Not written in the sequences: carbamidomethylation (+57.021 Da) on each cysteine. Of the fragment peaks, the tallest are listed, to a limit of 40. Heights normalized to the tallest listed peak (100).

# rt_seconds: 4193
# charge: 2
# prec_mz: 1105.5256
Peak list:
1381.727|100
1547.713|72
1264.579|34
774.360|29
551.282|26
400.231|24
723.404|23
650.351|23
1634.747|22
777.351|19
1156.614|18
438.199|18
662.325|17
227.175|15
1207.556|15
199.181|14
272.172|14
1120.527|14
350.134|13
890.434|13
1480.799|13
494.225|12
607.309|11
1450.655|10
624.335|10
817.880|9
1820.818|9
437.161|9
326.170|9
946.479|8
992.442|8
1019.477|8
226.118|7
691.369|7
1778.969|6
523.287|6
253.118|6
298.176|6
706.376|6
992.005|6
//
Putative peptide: LLYGESPWGSTEIDFDQPR
Confidence: secure
PTMs: none | Theoretical neutral mass: 2209.0328 Da | Error: +1.8 ppm | Backbone bonds with an ion: 14 of 18 | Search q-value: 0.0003 | From protein: Acetyl-CoA carboxylase (PSYICH_LOCUS350, A0A9P0CJ11) | Protein positions: 550-568
Peak assignments: 199.18 -> a2+, 226.12 -> QP internal, 227.18 -> b2+, 272.17 -> y2+, 350.13 -> YGE internal, 400.23 -> y3+, 662.33 -> y5+, 774.36 -> y13++, 777.35 -> y6+, 817.88 -> y14++, 890.43 -> y7+, 992.44 -> y17++, 1019.48 -> y8+, 1120.53 -> y9+, 1207.56 -> y10+, 1264.58 -> y11+, 1450.66 -> y12+, 1547.71 -> y13+, 1634.75 -> y14+, 1820.82 -> y16+

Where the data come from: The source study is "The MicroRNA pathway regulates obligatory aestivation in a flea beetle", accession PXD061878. The sample derives from Psylliodes chrysocephalus. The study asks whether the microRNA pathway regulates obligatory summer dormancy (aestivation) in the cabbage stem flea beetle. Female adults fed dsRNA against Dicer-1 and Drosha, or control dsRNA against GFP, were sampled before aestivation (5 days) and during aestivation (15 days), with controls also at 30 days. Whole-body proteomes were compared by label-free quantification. Conditions of this sample: material: whole body, adult females (pool of 4). Enzyme: trypsin. These are HCD spectra acquired on Q Exactive.